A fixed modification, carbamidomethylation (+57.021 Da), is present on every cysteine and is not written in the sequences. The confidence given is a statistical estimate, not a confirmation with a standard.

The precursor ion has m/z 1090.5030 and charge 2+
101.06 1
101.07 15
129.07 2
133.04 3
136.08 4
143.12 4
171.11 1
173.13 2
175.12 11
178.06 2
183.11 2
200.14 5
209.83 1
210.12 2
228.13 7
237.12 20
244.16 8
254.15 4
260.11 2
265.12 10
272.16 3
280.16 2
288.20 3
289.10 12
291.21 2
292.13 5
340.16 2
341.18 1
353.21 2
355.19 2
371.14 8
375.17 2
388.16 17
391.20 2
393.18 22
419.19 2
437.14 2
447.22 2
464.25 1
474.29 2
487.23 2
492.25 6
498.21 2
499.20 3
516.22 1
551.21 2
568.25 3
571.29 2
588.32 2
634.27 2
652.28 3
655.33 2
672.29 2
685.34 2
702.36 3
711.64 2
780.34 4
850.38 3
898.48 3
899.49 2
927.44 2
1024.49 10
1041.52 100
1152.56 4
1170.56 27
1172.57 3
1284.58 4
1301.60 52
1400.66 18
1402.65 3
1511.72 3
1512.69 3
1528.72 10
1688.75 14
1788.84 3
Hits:
- TYQVCQVMEPNQNNWLR | secure
Elemental formula: C93H142N28O29S2; Calculated mass: 2178.9939 Da; Share of listed intensity explained: 83%; Bonds covered: 13 of 16; Neutral mass: 2178.991 Da; Stretches of unproven order: T1-Y2, P10-Q12
Fragment ions:
* 175.12 = y1
* 288.20 = y2
* 474.29 = y3
* 588.32 = y4
* 702.36 = y5
* 1041.52 = y8
* 1170.56 = y9
* 1301.60 = y10
* 1400.66 = y11
* 1528.72 = y12
* 1688.75 = y13
* 265.12 = b2
* 393.18 = b3
* 492.25 = b4
* 652.28 = b5
* 780.34 = b6
* 571.29 = y4-NH3
* 685.34 = y5-NH3
* 927.44 = y7-NH3
* 1024.49 = y8-NH3
* 1152.56 = y9-H2O
* 1284.58 = y10-NH3
* 1511.72 = y12-NH3
* 375.17 = b3-H2O
* 634.27 = b5-H2O
* 237.12 = a2
* 464.25 = a4
* 200.14 = internal-QV-CO
* 228.13 = internal-QV
* 260.11 = internal-VC
* 289.10 = internal-CQ
* 292.13 = internal-YQ
* 340.16 = internal-PNQ
* 388.16 = internal-QVC
* 487.23 = internal-VCQV
* 516.22 = internal-QVCQ
* 568.25 = internal-PNQNN
* 101.07 = immonium Q
* 133.04 = immonium C(cam)
* 136.08 = immonium Y

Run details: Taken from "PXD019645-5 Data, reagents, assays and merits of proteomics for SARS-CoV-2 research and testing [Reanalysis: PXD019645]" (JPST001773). enzyme=trypsin. The peptides were measured on Orbitrap Fusion Lumos.